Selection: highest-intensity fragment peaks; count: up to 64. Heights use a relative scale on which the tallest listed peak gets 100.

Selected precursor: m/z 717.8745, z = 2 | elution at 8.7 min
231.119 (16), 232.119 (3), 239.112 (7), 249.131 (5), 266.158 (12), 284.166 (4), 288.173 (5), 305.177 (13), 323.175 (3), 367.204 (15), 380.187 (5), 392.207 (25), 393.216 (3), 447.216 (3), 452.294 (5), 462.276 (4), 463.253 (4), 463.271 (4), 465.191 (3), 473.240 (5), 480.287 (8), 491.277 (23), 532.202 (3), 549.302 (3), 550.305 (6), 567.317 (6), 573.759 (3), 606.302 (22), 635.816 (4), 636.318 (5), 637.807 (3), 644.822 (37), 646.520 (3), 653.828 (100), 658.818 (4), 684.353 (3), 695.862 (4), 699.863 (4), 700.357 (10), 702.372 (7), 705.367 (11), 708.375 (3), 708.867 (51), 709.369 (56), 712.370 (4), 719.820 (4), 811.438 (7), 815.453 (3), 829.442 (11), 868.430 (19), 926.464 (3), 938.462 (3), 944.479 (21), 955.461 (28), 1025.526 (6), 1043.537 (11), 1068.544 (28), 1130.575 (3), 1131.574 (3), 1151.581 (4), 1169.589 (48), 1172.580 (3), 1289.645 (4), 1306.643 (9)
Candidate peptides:
#1 KHTLSYVDVSTGK (near certain)
PTMs: none; Formula: C63H103N17O21; Calculated monoisotopic mass: 1433.7514 Da; Backbone bonds with an ion: 11 of 12; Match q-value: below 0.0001; Measured neutral mass: 1433.734 Da; Residues whose order the peaks leave open: T11-G12
Peaks accounted for:
m/z 305.177: y3 +TGK
m/z 392.207: y4 +S
m/z 491.277: y5 +V
m/z 606.302: y6 +D
m/z 705.367: y7 +V
m/z 868.430: y8 +Y
m/z 955.461: y9 +S
m/z 1068.544: y10 +L
m/z 1169.589: y11 +T
m/z 1306.643: y12 +H
m/z 653.828: y12 2+
m/z 266.158: b2 +KH
m/z 367.204: b3 +T
m/z 480.287: b4 +L
m/z 567.317: b5 +S
m/z 829.442: b7 +YV
m/z 944.479: b8 +D
m/z 1043.537: b9 +V
m/z 1130.575: b10 +S
m/z 644.822: b12 2+ +TG
m/z 1151.581: y11-H2O
m/z 249.131: b2-NH3
m/z 462.276: b4-H2O
m/z 549.302: b5-H2O
m/z 712.370: b6-H2O
m/z 811.438: b7-H2O
m/z 926.464: b8-H2O
m/z 1025.526: b9-H2O
m/z 635.816: b12-H2O 2+
m/z 452.294: a4
m/z 708.867: prec-H2O 2+
m/z 239.112: int. HT
m/z 463.253: int. LSYV
m/z 465.191: int. SYVD
m/z 636.318: b12-H2O 2+ 13C
m/z 709.369: prec-H2O 2+ 13C
m/z 1131.574: b10 13C

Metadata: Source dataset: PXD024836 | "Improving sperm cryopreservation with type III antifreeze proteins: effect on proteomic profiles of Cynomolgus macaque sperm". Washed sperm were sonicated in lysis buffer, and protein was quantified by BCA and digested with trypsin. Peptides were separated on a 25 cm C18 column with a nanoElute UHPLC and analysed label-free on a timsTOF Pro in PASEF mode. Sample conditions: organism: Macaca fascicularis; material: sperm. Digest: trypsin. Measurements were performed with timsTOF Pro as the instrument.